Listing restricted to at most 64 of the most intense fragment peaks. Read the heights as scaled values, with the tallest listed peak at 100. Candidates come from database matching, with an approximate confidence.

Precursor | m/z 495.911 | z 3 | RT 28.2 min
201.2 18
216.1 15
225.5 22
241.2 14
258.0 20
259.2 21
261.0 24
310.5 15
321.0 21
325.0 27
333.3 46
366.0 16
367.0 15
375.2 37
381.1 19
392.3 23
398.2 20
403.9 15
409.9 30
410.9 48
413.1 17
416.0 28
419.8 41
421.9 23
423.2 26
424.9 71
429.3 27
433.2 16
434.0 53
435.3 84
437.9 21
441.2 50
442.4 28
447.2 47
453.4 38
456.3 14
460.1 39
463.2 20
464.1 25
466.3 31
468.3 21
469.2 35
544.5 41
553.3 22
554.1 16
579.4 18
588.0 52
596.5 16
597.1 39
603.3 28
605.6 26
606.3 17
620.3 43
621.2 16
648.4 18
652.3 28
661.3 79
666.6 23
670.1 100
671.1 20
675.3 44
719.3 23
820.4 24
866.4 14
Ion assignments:
ion	m/z
y5	620.3
y6	719.3
y7	820.4
y7++	410.9
y12++	675.3
b8	866.4
b8++	434.0
b12++	670.1
b12+++	447.2
y5-NH3	603.3
y5 iso1	621.2
ID: HSKPSETVKSEQE, 0.99
Mods: none | Theoretical neutral mass: 1484.7107 Da | Share of listed intensity explained: 23% | Bonds covered: 5 of 12 | Observed mass: 1484.711 Da | Order taken from the database: S2-E6, K9-Q12

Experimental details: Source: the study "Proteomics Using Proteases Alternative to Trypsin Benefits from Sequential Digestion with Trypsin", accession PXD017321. Biological source: Schizosaccharomyces pombe OY26. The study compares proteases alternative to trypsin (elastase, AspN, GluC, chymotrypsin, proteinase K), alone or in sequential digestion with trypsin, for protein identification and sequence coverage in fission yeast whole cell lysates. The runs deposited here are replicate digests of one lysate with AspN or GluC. Recorded for this sample: strain: oy26; material: whole cell lysate; extract: in-gel digest with GluC. The digestion used Glu-C. Fragmentation was carried out by CID, with LTQ Orbitrap Elite as the instrument. The fragment scans are low resolution (about ±0.5 m/z).